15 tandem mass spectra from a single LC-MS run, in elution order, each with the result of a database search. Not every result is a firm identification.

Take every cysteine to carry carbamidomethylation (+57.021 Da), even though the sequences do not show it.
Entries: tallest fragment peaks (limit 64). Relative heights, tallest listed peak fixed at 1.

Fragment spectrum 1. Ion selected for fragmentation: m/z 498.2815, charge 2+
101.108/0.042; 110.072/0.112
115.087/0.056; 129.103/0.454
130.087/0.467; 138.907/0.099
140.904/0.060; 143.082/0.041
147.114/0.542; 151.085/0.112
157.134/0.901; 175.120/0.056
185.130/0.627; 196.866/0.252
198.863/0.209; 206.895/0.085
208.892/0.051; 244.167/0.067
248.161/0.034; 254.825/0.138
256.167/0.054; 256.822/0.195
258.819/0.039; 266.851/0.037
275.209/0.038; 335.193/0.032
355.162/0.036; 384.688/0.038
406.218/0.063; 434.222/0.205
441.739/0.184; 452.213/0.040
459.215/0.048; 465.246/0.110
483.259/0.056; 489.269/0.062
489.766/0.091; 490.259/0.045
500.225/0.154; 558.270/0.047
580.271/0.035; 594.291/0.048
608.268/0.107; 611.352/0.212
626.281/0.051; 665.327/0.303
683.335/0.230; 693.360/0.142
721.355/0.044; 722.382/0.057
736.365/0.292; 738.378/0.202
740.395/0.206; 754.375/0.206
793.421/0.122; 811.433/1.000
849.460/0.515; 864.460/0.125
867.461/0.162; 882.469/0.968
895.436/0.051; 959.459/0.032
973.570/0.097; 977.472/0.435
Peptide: LAAESNLKK and a sodium ion in place of a proton (+21.982 Da), position not fixed by the fragments
P(correct): 90%
Peak assignments:
* 147.114 = y1
* 275.209 = y2
* 740.395 = y6
* 811.433 = y7
* 406.218 = y7(2+)
* 882.469 = y8
* 441.739 = y8(2+)
* 185.130 = b2
* 256.167 = b3
* 608.268 = b6
* 721.355 = b7
* 129.103 = y1-18
* 130.087 = y1-17
* 722.382 = y6-18
* 793.421 = y7-18
* 864.460 = y8-18
* 157.134 = a2
* 580.271 = a6
* 693.360 = a7
* 489.766 = p-17(2+)
* 115.087 = internal AA-28
* 143.082 = internal AA
* 101.108 = imm(K)

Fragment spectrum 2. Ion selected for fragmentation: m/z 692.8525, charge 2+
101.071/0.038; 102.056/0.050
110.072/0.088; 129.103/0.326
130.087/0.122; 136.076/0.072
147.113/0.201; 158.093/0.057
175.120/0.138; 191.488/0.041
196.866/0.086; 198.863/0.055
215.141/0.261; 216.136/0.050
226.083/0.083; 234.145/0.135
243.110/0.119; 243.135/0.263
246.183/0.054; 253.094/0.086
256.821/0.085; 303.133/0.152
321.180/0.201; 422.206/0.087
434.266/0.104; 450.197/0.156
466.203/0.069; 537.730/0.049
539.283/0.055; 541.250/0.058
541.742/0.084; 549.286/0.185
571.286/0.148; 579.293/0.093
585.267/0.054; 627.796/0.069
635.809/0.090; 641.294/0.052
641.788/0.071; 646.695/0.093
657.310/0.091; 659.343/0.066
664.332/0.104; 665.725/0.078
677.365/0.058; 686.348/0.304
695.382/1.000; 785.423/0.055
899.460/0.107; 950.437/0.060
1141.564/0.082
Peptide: IENQNVHDISSK isolated at M+1
P(correct): 99%
Monoisotopic mass: 1382.6790 Da | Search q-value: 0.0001
Peak assignments:
* 147.113 = y1
* 234.145 = y2
* 321.180 = y3
* 434.266 = y4
* 549.286 = y5
* 686.348 = y6
* 785.423 = y7
* 899.460 = y8
* 1141.564 = y10
* 571.286 = y10(2+)
* 635.809 = y11(2+)
* 243.135 = b2
* 950.437 = b8
* 129.103 = y1-18
* 130.087 = y1-17
* 216.136 = y2-18
* 215.141 = a2
* 466.203 = internal NVHD
* 101.071 = imm(Q)
* 102.056 = imm(E)
* 110.072 = imm(H)

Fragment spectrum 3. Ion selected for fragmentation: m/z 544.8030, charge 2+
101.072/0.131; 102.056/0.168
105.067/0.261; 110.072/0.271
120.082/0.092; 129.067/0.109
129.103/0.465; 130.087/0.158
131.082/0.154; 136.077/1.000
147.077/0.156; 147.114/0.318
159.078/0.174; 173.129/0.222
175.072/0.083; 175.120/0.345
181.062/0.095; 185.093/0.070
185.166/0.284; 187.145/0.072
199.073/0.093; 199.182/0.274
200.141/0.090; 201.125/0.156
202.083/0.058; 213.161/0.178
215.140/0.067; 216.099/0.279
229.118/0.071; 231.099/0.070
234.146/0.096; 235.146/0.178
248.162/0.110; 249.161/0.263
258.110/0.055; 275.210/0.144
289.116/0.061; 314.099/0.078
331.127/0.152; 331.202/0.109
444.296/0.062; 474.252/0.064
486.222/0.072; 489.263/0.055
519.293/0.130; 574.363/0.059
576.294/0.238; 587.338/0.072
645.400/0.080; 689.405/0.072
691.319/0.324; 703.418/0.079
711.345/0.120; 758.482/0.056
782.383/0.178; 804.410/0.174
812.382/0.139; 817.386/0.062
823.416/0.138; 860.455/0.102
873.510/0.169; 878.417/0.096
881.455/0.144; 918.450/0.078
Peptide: SQDLADAIKK
P(correct): 99%
Monoisotopic mass: 1087.5873 Da | Error: +3.8 ppm | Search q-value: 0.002 | Specificity: one end was not made by the enzyme
Peak assignments:
* 147.114 = y1
* 275.210 = y2
* 574.363 = y5
* 645.400 = y6
* 758.482 = y7
* 873.510 = y8
* 216.099 = b2
* 331.127 = b3
* 129.103 = y1-18
* 130.087 = y1-17
* 199.073 = b2-17
* 314.099 = b3-17
* 101.072 = imm(Q)

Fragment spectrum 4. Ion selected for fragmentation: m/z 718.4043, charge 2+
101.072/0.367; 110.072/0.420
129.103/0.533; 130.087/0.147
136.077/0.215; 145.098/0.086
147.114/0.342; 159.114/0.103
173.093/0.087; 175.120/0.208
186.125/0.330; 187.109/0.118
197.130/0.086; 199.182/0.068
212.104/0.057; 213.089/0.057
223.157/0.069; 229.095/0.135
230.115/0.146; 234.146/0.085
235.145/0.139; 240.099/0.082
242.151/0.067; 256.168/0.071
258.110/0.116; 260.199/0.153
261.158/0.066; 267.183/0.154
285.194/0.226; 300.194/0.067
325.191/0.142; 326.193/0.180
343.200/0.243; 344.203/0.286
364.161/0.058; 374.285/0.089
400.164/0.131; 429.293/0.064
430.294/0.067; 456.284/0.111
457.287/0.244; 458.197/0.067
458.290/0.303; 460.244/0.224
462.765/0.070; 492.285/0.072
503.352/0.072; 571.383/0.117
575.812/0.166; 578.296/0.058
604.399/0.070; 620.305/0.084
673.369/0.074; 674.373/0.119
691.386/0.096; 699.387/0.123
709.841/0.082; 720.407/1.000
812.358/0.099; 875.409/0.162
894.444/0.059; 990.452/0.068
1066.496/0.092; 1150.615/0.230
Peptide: GKVPEHITLPSEK isolated at M+1
P(correct): 99%
Monoisotopic mass: 1433.7878 Da | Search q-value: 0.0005
Peak assignments:
* 147.114 = y1
* 460.244 = y4
* 674.373 = y6
* 462.765 = y8(2+)
* 1150.615 = y10
* 575.812 = y10(2+)
* 186.125 = b2
* 285.194 = b3
* 129.103 = y1-18
* 130.087 = y1-17
* 267.183 = b3-18
* 364.161 = internal PEH
* 578.296 = internal PEHIT
* 691.386 = internal PEHITL
* 110.072 = imm(H)

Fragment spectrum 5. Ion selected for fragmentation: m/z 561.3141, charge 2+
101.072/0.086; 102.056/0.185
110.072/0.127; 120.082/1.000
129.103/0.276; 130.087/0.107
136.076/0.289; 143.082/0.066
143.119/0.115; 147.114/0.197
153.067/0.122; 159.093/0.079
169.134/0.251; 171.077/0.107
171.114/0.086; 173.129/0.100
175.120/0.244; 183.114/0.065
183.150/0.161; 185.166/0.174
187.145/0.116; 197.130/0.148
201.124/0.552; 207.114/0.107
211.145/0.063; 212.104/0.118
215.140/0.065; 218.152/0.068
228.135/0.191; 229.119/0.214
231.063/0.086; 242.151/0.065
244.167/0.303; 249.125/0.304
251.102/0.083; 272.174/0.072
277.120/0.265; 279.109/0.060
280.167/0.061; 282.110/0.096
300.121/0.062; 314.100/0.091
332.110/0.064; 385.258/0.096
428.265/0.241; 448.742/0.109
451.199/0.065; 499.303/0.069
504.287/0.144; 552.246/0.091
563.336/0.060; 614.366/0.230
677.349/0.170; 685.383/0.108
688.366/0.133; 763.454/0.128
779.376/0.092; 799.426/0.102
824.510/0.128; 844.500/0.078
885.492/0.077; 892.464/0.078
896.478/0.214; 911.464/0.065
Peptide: FEVIQPYPK isolated at M+1
P(correct): 50%
Peak assignments:
* 147.114 = y1
* 244.167 = y2
* 504.287 = y4
* 844.500 = y7
* 277.120 = b2
* 129.103 = y1-18
* 130.087 = y1-17
* 249.125 = a2
* 101.072 = imm(Q)
* 102.056 = imm(E)
* 120.082 = imm(F)
* 136.076 = imm(Y)

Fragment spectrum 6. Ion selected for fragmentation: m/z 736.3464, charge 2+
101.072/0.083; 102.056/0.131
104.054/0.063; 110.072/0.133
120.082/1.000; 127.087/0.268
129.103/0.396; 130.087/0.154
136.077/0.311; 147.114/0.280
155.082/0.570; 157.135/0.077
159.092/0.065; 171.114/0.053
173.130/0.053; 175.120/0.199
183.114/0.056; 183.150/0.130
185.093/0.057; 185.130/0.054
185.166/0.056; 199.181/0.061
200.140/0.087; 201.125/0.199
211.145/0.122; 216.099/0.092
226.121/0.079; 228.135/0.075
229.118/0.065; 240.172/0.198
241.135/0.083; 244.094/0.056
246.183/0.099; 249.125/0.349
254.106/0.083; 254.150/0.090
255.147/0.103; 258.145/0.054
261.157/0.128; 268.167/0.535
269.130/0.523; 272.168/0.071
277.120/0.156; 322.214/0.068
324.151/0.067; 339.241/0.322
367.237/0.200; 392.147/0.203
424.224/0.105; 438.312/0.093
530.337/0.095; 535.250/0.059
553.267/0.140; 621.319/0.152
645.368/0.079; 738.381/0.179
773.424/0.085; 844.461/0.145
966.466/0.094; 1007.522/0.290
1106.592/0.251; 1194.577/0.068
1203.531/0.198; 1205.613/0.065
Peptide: FEDLNDAIEYNK isolated at M+1
P(correct): 99%
Monoisotopic mass: 1469.6674 Da | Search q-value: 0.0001
Peak assignments:
* 147.114 = y1
* 261.157 = y2
* 424.224 = y3
* 553.267 = y4
* 966.466 = y8
* 1194.577 = y10
* 277.120 = b2
* 392.147 = b3
* 129.103 = y1-18
* 130.087 = y1-17
* 535.250 = y4-18
* 249.125 = a2
* 102.056 = imm(E)
* 120.082 = imm(F)
* 136.077 = imm(Y)

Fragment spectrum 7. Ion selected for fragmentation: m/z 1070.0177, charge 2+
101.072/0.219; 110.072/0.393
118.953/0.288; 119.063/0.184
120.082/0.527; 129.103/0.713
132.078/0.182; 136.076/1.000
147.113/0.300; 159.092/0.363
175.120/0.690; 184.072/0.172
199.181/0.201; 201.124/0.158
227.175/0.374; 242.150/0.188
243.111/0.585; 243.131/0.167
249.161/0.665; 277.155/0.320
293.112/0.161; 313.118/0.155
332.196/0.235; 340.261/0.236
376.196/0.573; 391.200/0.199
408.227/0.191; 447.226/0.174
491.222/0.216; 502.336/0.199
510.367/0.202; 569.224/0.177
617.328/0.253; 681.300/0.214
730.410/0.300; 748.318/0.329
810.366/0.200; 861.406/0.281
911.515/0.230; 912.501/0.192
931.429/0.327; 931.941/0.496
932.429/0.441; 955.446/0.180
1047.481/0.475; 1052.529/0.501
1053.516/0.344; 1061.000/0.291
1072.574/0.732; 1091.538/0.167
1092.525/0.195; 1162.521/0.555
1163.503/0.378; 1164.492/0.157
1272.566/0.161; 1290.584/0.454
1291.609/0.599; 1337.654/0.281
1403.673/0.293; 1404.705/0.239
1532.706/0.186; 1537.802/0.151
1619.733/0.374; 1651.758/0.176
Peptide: YINQSEIKDWLQEDSNR isolated at M+1
P(correct): 99%
Monoisotopic mass: 2137.0076 Da | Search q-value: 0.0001
Peak assignments:
* 175.120 = y1
* 376.196 = y3
* 491.222 = y4
* 748.318 = y6
* 861.406 = y7
* 1047.481 = y8
* 1162.521 = y9
* 1290.584 = y10
* 1403.673 = y11
* 1532.706 = y12
* 931.429 = y15(2+)
* 277.155 = b2
* 391.200 = b3
* 1091.538 = b9
* 249.161 = a2
* 1061.000 = p-17(2+)
* 101.072 = imm(Q)
* 136.076 = imm(Y)
* 159.092 = imm(W)

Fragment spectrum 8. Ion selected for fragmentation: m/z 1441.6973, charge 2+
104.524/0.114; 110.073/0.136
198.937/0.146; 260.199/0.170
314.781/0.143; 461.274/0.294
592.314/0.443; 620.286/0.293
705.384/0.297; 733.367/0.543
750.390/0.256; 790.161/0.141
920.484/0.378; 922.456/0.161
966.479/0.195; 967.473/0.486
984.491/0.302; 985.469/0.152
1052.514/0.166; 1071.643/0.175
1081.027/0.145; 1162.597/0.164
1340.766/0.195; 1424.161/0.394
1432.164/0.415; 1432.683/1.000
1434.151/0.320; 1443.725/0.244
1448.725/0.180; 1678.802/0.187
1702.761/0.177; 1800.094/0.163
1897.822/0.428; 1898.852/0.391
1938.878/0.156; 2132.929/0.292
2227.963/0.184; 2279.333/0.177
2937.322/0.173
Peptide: QKENHISFPVGN[+0.9840]CTFSDSQIMSNLK
P(correct): 60%
Close rivals: QKENHISFPVGNCTFSDSQIMSNLK isolated at M+1 - 25%
A deamidated peptide is hard to tell from a heavier isotope of the unmodified one.
Peak assignments, assuming the first:
* 260.199 = y2
* 461.274 = y4
* 592.314 = y5
* 705.384 = y6
* 920.484 = y8
* 1702.761 = y15
* 1898.852 = y17
* 2132.929 = y19
* 750.390 = b6
* 984.491 = b8
* 620.286 = b5-17
* 733.367 = b6-17
* 966.479 = b8-18
* 967.473 = b8-17
* 1162.597 = b10-18
* 1432.683 = p-18(2+)
* 110.073 = imm(H)

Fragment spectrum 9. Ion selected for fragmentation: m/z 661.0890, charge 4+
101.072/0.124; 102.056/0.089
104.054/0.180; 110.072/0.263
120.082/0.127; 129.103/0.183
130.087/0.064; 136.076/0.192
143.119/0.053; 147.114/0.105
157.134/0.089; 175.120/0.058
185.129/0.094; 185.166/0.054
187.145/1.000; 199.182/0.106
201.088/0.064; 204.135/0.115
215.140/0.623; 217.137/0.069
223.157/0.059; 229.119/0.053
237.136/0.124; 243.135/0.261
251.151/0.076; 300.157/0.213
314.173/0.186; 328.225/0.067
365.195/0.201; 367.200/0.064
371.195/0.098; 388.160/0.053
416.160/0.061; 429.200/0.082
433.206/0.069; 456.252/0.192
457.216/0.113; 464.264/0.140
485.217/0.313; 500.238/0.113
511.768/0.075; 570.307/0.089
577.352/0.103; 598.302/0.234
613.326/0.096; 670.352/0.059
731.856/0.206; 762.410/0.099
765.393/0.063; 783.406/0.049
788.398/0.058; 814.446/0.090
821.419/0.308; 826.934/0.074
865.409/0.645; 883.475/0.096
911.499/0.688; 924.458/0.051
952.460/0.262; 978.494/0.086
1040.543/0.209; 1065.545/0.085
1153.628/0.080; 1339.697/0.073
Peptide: VHQVLEDMIIPSYHIPGTDQYGK isolated at M+1
P(correct): 99%
Monoisotopic mass: 2639.3054 Da | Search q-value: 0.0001
Peak assignments:
* 147.114 = y1
* 204.135 = y2
* 367.200 = y3
* 865.409 = y8
* 433.206 = y8(2+)
* 978.494 = y9
* 731.856 = y13(2+)
* 788.398 = y14(2+)
* 237.136 = b2
* 365.195 = b3
* 464.264 = b4
* 577.352 = b5
* 821.419 = b7
* 952.460 = b8
* 1065.545 = b9
* 129.103 = y1-18
* 130.087 = y1-17
* 485.217 = internal PSYH
* 598.302 = internal PSYHI
* 101.072 = imm(Q)
* 102.056 = imm(E)
* 104.054 = imm(M)
* 110.072 = imm(H)
* 136.076 = imm(Y)

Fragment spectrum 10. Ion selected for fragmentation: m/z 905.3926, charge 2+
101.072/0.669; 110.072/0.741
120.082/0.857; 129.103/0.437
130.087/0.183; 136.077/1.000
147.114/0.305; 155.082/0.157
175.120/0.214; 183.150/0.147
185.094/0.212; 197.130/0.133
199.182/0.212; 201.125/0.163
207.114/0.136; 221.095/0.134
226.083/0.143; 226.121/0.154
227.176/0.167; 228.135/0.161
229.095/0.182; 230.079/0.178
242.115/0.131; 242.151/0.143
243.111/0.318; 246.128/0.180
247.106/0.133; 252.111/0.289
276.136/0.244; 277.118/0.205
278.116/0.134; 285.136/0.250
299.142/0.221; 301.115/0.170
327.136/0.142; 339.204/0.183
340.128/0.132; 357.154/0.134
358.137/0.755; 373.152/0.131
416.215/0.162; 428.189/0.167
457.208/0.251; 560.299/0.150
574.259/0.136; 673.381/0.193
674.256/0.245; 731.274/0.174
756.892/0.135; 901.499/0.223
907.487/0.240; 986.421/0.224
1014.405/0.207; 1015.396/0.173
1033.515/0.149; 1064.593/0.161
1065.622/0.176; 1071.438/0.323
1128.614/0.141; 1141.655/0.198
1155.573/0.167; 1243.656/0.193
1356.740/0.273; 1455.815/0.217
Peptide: HNSGYDGPWGPSFNQF
P(correct): 65%
Peak assignments:
* 252.111 = b2
* 674.256 = b6
* 731.274 = b7
* 1014.405 = b9
* 1071.438 = b10
* 276.136 = y2-18
* 277.118 = y2-17
* 986.421 = a9
* 242.115 = internal GPS
* 101.072 = imm(Q)
* 110.072 = imm(H)
* 120.082 = imm(F)
* 136.077 = imm(Y)

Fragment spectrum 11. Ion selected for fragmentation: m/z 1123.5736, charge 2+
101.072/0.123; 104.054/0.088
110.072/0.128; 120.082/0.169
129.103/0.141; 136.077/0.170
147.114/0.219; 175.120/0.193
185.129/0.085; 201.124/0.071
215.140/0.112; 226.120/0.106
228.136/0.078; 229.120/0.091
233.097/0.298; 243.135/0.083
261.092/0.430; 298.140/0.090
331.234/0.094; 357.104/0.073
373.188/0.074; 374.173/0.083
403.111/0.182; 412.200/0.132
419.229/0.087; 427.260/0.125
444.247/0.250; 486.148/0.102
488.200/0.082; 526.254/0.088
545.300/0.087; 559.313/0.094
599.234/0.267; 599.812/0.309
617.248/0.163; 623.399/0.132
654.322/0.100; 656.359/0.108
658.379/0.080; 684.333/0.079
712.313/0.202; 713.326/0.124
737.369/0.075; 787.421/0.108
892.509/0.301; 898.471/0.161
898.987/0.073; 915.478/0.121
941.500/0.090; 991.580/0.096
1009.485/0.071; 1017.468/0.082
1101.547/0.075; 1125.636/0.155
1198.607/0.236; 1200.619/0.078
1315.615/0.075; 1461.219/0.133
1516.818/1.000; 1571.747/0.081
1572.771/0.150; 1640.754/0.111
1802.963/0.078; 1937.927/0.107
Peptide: N[+0.9840]GDDLTIPAEEVVPGDIVHVR
P(correct): 90%
Monoisotopic mass: 2245.1226 Da | Error: +4.5 ppm | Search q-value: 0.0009
Peak assignments:
* 175.120 = y1
* 623.399 = y5
* 892.509 = y8
* 991.580 = y9
* 1516.818 = y14
* 403.111 = b4
* 617.248 = b6
* 599.234 = b6-18
* 712.313 = b7-18
* 298.140 = internal PAE
* 526.254 = internal PAEEV
* 110.072 = imm(H)

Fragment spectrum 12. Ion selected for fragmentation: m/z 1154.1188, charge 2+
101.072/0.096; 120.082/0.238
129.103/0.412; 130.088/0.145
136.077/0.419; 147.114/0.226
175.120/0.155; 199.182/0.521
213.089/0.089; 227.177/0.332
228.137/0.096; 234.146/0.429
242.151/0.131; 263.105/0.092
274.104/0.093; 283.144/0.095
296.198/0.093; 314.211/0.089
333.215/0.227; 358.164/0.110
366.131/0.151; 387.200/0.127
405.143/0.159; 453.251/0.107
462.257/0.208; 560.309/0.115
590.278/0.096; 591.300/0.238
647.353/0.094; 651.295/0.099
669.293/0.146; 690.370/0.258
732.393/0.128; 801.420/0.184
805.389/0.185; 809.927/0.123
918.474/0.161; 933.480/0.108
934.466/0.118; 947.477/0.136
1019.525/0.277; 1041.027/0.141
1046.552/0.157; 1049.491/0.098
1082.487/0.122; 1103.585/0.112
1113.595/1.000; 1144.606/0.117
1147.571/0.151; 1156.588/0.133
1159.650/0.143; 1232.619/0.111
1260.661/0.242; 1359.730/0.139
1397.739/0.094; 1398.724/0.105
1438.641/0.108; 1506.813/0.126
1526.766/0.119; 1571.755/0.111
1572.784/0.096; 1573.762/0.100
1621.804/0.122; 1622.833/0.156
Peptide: LISADGKDFVLQTLDVEEVSK isolated at M+1
P(correct): 99%
Monoisotopic mass: 2305.2053 Da | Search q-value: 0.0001
Peak assignments:
* 147.114 = y1
* 234.146 = y2
* 333.215 = y3
* 462.257 = y4
* 591.300 = y5
* 690.370 = y6
* 805.389 = y7
* 918.474 = y8
* 1019.525 = y9
* 1147.571 = y10
* 1260.661 = y11
* 1359.730 = y12
* 1506.813 = y13
* 1621.804 = y14
* 227.177 = b2
* 314.211 = b3
* 947.477 = b9
* 1046.552 = b10
* 1159.650 = b11
* 129.103 = y1-18
* 130.088 = y1-17
* 296.198 = b3-18
* 199.182 = a2
* 1144.606 = p-18(2+)
* 242.151 = internal LQ
* 263.105 = internal DF
* 274.104 = internal SAD
* 358.164 = internal VEE
* 101.072 = imm(Q)
* 120.082 = imm(F)

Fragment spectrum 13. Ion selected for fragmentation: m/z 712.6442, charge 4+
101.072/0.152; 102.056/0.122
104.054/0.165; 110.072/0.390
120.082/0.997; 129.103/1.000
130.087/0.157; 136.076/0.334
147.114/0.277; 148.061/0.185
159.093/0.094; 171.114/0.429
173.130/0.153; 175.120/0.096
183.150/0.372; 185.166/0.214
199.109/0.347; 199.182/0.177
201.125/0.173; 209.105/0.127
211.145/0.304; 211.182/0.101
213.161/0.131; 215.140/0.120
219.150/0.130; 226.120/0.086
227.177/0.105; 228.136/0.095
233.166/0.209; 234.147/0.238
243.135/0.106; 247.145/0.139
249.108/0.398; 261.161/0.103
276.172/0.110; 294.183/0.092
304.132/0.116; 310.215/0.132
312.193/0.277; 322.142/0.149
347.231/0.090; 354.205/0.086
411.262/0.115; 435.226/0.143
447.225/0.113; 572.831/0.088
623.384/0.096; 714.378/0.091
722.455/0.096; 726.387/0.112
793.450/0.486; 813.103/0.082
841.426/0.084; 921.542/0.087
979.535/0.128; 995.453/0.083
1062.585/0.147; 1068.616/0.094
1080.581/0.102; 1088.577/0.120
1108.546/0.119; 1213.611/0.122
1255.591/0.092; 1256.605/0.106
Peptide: TPIVFIGTGEHVGDLEIFKPTTFISK isolated at M+1
P(correct): 90%
Monoisotopic mass: 2845.5266 Da | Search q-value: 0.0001
Peak assignments:
* 147.114 = y1
* 234.147 = y2
* 347.231 = y3
* 793.450 = y7
* 921.542 = y8
* 1068.616 = y9
* 1088.577 = y20(2+)
* 199.109 = b2
* 312.193 = b3
* 411.262 = b4
* 129.103 = y1-18
* 130.087 = y1-17
* 294.183 = b3-18
* 171.114 = a2
* 310.215 = internal PIV
* 447.225 = internal PTTF
* 102.056 = imm(E)
* 110.072 = imm(H)
* 120.082 = imm(F)

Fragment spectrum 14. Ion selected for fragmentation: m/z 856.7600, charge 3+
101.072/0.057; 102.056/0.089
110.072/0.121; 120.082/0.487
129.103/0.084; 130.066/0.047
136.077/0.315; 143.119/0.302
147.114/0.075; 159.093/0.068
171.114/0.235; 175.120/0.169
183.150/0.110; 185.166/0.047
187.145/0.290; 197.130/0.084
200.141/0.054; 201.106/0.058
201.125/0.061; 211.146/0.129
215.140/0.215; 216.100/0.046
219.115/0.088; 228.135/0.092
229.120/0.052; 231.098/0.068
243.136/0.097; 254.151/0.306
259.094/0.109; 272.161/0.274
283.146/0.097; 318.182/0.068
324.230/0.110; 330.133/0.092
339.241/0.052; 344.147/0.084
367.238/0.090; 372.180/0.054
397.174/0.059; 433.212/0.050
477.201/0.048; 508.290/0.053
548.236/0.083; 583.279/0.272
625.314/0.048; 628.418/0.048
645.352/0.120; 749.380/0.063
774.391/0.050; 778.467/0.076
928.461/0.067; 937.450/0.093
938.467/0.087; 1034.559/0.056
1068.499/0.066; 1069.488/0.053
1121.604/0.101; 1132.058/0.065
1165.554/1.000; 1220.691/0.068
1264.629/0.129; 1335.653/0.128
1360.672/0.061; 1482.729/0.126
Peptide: GLTLEELDDVFAVPMYEHAVYR isolated at M+1
P(correct): 99%
Monoisotopic mass: 2566.2414 Da | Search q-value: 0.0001
Peak assignments:
* 175.120 = y1
* 508.290 = y4
* 645.352 = y5
* 774.391 = y6
* 937.450 = y7
* 1068.499 = y8
* 1165.554 = y9
* 583.279 = y9(2+)
* 1264.629 = y10
* 1335.653 = y11
* 1482.729 = y12
* 171.114 = b2
* 272.161 = b3
* 254.151 = b3-18
* 367.238 = b4-18
* 143.119 = a2
* 187.145 = internal LT-28
* 197.130 = internal VP
* 201.125 = internal LD-28
* 215.140 = internal LT
* 219.115 = internal FA
* 229.120 = internal LD
* 231.098 = internal EE-28
* 243.136 = internal LE
* 259.094 = internal EE
* 318.182 = internal VFA
* 330.133 = internal DDV
* 344.147 = internal LDD
* 372.180 = internal LEE
* 433.212 = internal DVFA
* 477.201 = internal DDVF
* 102.056 = imm(E)
* 110.072 = imm(H)
* 120.082 = imm(F)
* 136.077 = imm(Y)

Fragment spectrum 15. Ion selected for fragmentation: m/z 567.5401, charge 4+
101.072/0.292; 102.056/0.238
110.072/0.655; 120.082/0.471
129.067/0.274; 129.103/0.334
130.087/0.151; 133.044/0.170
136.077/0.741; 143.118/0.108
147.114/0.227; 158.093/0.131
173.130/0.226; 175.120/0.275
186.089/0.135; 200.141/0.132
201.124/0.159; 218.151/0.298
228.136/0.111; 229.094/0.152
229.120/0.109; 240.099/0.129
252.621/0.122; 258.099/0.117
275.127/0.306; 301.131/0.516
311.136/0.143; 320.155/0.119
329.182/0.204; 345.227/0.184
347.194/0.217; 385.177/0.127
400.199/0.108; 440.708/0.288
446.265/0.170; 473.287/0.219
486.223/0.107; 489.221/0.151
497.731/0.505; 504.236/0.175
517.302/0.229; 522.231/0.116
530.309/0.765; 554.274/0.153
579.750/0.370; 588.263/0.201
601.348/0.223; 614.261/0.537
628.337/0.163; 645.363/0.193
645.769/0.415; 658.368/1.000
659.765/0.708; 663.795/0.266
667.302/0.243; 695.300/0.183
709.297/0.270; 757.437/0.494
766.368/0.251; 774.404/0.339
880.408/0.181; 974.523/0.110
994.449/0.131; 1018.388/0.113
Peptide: HHQTYVNNLNASIEQAVEAK isolated at M+1
P(correct): 98%
Monoisotopic mass: 2265.1138 Da | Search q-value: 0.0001
Peak assignments:
* 147.114 = y1
* 218.151 = y2
* 347.194 = y3
* 446.265 = y4
* 517.302 = y5
* 645.363 = y6
* 774.404 = y7
* 974.523 = y9
* 275.127 = b2
* 504.236 = b4
* 252.621 = b4(2+)
* 667.302 = b5
* 766.368 = b6
* 880.408 = b7
* 440.708 = b7(2+)
* 994.449 = b8
* 497.731 = b8(2+)
* 554.274 = b9(2+)
* 129.103 = y1-18
* 130.087 = y1-17
* 200.141 = y2-18
* 201.124 = y2-17
* 329.182 = y3-18
* 628.337 = y6-17
* 385.177 = b3-18
* 486.223 = b4-18
* 489.221 = b8-17(2+)
* 101.072 = imm(Q)
* 102.056 = imm(E)
* 110.072 = imm(H)
* 136.077 = imm(Y)

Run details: The biological material was derived from Candida albicans. The sample: material: isolated mitochondria; extract: FASP trypsin digest. Enzyme used for proteolysis: trypsin. How were the spectra acquired? On LTQ Orbitrap Elite, using HCD.